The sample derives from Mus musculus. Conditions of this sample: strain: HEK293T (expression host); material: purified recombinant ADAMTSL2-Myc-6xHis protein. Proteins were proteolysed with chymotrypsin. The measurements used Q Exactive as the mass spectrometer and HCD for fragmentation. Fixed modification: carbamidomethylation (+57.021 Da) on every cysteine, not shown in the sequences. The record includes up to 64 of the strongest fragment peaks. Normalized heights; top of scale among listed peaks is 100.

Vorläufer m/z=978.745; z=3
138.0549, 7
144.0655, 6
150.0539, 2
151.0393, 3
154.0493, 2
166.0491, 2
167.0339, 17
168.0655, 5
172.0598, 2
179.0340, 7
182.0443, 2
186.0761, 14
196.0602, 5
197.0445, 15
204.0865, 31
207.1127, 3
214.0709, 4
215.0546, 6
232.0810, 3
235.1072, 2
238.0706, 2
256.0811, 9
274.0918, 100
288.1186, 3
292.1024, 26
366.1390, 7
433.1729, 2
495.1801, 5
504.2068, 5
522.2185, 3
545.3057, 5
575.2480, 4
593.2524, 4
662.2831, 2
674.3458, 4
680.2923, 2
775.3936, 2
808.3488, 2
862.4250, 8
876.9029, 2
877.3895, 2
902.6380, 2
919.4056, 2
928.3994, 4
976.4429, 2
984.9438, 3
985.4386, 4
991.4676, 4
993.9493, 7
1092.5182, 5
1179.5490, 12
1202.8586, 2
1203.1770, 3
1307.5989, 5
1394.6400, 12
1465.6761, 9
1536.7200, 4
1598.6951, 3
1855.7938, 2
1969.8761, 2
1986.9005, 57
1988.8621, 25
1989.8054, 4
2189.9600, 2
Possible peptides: {"SFSEAASQSTESTERQEL + O-linked sugar of composition HexNAc1Hex1NeuAc2 (+947.323 Da) (site open)": "90%"}
Neutral mass: 2933.213 Da
Ion assignments: 138.0549 -> HexNAc fragment; 144.0655 -> HexNAc fragment; 168.0655 -> HexNAc-2H2O; 186.0761 -> HexNAc-H2O; 204.0865 -> HexNAc; 207.1127 -> a2; 235.1072 -> b2; 274.0918 -> NeuAc-H2O; 288.1186 -> SEA internal; 292.1024 -> NeuAc; 366.1390 -> HexHexNAc; 433.1729 -> b4-H2O; 504.2068 -> b5-H2O; 522.2185 -> b5; 545.3057 -> y4; 575.2480 -> b6-H2O; 593.2524 -> b6; 662.2831 -> b7-H2O; 674.3458 -> y5; 680.2923 -> b7; 775.3936 -> y6; 808.3488 -> b8; 862.4250 -> y7; 876.9029 -> y16++; 928.3994 -> b17++; 991.4676 -> y8; 993.9493 -> Y0++; 1092.5182 -> y9; 1179.5490 -> y10; 1307.5989 -> y11; 1394.6400 -> y12; 1465.6761 -> y13; 1536.7200 -> y14; 1598.6951 -> b15; 1855.7938 -> b17; 1986.9005 -> Y0; 2189.9600 -> Y1